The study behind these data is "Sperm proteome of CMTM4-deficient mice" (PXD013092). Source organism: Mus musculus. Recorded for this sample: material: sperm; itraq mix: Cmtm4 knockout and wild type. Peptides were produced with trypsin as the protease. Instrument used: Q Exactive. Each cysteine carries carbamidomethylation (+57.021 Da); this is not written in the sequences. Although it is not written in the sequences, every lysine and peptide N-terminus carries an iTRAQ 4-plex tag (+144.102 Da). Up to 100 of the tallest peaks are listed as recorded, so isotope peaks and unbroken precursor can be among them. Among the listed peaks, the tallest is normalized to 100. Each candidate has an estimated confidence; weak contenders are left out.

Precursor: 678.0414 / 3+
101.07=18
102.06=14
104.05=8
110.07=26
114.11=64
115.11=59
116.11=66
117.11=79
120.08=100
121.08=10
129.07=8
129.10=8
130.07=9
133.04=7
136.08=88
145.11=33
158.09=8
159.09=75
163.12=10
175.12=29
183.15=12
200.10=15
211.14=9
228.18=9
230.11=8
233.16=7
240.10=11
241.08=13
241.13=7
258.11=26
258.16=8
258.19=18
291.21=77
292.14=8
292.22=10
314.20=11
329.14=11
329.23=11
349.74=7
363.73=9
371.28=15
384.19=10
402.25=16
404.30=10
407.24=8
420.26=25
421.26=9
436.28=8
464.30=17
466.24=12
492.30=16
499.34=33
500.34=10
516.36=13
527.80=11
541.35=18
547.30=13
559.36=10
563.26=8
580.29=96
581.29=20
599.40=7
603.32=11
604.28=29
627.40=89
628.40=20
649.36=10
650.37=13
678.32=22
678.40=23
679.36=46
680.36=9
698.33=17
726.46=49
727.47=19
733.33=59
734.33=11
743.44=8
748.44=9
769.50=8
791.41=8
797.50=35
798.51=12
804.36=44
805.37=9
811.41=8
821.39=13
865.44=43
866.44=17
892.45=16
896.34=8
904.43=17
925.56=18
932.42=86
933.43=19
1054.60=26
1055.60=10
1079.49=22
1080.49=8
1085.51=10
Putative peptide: LIQQVAQEIWVCEK
P(correct): 0.99
Runners-up: none found
PTMs: only the fixed ones; Source protein: ATP-binding cassette sub-family F member 2 (Abcf2, Q99LE6)
Fragment matches: 291.21 -> y1, 420.26 -> y2, 580.29 -> y3, 865.44 -> y5, 258.19 -> b1, 371.28 -> b2, 499.34 -> b3, 627.40 -> b4, 726.46 -> b5, 797.50 -> b6, 925.56 -> b7, 1054.60 -> b8, 402.25 -> y2-H2O, 563.26 -> y3-NH3, 599.40 -> a4, 329.14 -> internal-AQE, 101.07 -> immonium Q, 102.06 -> immonium E, 133.04 -> immonium C(cam), 159.09 -> immonium W, 145.11 -> intact tag, 114.11 -> reporter ion, 115.11 -> reporter ion, 116.11 -> reporter ion, 117.11 -> reporter ion, 292.22 -> y1 isotope, 421.26 -> y2 isotope, 500.34 -> b3 isotope, 581.29 -> y3 isotope, 628.40 -> b4 isotope, 727.47 -> b5 isotope, 798.51 -> b6 isotope, 866.44 -> y5 isotope, 1055.60 -> b8 isotope